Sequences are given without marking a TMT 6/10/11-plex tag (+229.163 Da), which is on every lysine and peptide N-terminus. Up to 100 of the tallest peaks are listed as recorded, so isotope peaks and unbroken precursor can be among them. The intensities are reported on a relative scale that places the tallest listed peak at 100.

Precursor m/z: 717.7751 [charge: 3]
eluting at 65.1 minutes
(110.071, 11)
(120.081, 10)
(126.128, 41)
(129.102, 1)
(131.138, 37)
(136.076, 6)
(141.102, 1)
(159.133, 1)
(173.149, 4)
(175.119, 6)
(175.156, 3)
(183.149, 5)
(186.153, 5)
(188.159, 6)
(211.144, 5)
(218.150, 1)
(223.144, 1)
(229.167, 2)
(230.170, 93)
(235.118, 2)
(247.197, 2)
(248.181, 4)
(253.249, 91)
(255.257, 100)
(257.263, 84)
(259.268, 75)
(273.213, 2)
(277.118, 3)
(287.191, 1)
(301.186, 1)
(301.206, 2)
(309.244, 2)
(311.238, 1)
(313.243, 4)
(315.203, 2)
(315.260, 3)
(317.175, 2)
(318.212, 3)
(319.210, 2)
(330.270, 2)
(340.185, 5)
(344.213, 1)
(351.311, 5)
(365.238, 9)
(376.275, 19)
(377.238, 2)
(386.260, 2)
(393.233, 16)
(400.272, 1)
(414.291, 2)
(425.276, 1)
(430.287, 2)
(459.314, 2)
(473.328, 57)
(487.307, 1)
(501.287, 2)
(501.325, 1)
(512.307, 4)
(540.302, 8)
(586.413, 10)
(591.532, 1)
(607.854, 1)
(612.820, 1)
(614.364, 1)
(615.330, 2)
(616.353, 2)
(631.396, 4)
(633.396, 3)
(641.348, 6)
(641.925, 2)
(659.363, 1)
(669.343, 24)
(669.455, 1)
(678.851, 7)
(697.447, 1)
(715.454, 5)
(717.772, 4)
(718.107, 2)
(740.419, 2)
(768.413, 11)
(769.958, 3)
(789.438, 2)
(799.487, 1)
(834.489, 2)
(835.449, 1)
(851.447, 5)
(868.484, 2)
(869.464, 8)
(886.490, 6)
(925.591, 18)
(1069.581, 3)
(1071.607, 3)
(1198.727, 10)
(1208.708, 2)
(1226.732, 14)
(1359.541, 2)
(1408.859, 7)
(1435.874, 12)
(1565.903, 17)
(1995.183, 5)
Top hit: YFEVTKPIELPK
Match confidence: 0.99
Runners-up: none close
Mods: only the fixed ones
Formula: C95[13C]12H170N17[15N]3O25
Monoisotopic mass: 2150.2960 Da
Precursor mass error: +3.5 ppm
Cleavages seen: 10 of 11
Neutral mass: 2150.303 Da
Interpreted peaks: 376.28 y(1); 473.33 y(2); 586.41 y(3); 715.45 y(4); 925.59 y(6); 641.93 y(7)^2+; 393.23 b(1); 540.30 b(2); 669.34 b(3); 768.41 b(4); 869.46 b(5); 1565.90 b(9); 697.45 y(4)-H2O; 851.45 b(5)-H2O; 1208.71 b(6)-H2O; 365.24 a(1); 512.31 a(2); 641.35 a(3); 740.42 a(4); 717.77 parent^3+; 340.19 internal PIE; 120.08 imm(F); 136.08 imm(Y); 230.17 whole tag; 126.13 reporter; 131.14 reporter; 718.11 parent^3+ isotope

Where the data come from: Source organism: Lathyrus oleraceus subsp. oleraceus. Experimental condition: material: seed protein isolate. Digestion: trypsin. Mass spectrometer: Q Exactive.